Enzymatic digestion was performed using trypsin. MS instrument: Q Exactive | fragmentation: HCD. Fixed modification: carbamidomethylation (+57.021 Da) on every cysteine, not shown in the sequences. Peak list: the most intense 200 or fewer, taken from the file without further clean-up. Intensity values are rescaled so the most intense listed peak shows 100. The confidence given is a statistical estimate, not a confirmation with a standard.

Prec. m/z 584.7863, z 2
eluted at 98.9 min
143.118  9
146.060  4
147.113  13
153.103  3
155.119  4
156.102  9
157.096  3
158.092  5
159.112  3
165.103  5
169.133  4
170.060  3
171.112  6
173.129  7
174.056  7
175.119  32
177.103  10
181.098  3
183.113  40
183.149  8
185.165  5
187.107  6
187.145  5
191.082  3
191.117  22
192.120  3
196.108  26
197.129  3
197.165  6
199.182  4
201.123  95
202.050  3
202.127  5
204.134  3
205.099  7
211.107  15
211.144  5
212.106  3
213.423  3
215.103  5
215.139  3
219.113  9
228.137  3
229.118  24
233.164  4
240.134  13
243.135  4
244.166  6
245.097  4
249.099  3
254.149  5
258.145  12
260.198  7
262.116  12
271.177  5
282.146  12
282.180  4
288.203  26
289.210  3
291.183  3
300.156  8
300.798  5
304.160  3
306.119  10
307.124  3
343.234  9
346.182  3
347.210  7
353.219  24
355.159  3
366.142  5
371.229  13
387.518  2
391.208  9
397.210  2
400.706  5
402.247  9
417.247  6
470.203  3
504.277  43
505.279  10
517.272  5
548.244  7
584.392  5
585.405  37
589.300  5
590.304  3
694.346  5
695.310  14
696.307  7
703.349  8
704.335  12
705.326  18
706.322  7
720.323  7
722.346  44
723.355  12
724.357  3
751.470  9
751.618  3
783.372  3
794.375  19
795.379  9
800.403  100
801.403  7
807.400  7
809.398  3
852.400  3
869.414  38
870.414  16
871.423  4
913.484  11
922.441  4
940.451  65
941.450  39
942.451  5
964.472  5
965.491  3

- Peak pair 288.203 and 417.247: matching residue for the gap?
  The gap is 129.044, which matches glutamate (E), residue mass 129.043.

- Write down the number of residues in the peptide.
  It contains 9 residues.

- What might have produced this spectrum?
  EVAFW(diox)SELR (confidence 0.90)

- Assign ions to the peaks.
  201.123 -> a2+ | 940.451 -> y7+ | 722.346 -> y5+ | 504.277 -> y4+ | 941.450 -> y7+ iso1 | 869.414 -> y6+ | 175.119 -> y1+ | 288.203 -> y2+ | 229.118 -> b2+ | 191.117 -> internal AF-CO | 705.326 -> y5-NH3+ | 870.414 -> y6+ iso1 | 211.107 -> b2-H2O+ | 723.355 -> y5+ iso1 | 282.146 -> b3-H2O+ | 704.335 -> y5-H2O+ | 505.279 -> y4+ iso1 | 219.113 -> internal AF | 143.118 -> internal VA-CO | 300.156 -> b3+ | 171.112 -> internal VA | 417.247 -> y3+ | 942.451 -> y7+ iso2 | 202.127 -> a2+ iso1 | 271.177 -> y2-NH3+ | 158.092 -> y1-NH3+ | 366.142 -> internal FW(diox) | 922.441 -> y7-H2O+ | 871.423 -> y6+ iso2 | 243.135 -> internal EL | 215.139 -> internal EL-CO | 192.120 -> internal AF-CO iso1 | 724.357 -> y5+ iso2 | 289.210 -> y2+ iso1

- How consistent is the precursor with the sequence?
  m/z (calc) = 584.7853; error = +1.7 ppm.

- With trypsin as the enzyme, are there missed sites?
  The peptide contains none.

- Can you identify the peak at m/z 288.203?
  m/z 288.203 corresponds to y2+, i.e. the last 2 residues (LR), charge 1+.